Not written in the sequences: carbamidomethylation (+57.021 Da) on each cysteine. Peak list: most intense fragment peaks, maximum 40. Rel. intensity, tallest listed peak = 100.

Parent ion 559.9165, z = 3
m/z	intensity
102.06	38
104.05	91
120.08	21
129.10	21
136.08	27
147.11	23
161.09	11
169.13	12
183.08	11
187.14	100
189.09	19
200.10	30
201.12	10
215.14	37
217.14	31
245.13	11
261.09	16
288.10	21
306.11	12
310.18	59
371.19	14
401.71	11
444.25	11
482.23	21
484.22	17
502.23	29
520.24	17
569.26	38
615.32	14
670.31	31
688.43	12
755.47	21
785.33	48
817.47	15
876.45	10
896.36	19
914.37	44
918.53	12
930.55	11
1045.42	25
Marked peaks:
m/z 187.14: a2
m/z 104.05: imm. M
m/z 310.18: y2
m/z 785.33: y7
m/z 914.37: y8
m/z 102.06: imm. E
m/z 569.26: y5
m/z 215.14: b2
m/z 217.14: internal MI-CO
m/z 670.31: y6
m/z 502.23: b5-H2O
m/z 136.08: imm. Y
m/z 1045.42: y9
m/z 147.11: y1
m/z 482.23: y4
m/z 288.10: internal SSM-H2O
m/z 129.10: y1-H2O
m/z 189.09: internal TS
m/z 896.36: y8-H2O
m/z 520.24: b5
m/z 261.09: internal ME
m/z 371.19: b4-H2O
m/z 615.32: b6-H2O
m/z 306.11: internal SSM
m/z 245.13: internal MI
m/z 161.09: internal TS-CO
m/z 201.12: internal LS
Match: TLSSMIMEDTSGDYK
Conf.: 99%
Not ruled out: -
Theoretical neutral mass: 1676.7273 Da
Bond coverage: 10 of 14
Observed mass: 1676.728 Da
Residues whose order the peaks leave open: T1-L2, S3-M5, G12-D13

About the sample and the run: Sample origin: Homo sapiens. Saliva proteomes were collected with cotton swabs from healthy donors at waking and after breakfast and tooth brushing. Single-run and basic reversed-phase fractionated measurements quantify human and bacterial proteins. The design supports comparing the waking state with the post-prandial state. Experimental condition: material: saliva; clinical group: healthy; fraction: 6. Cleaved with trypsin. The experiment used HCD for fragmentation.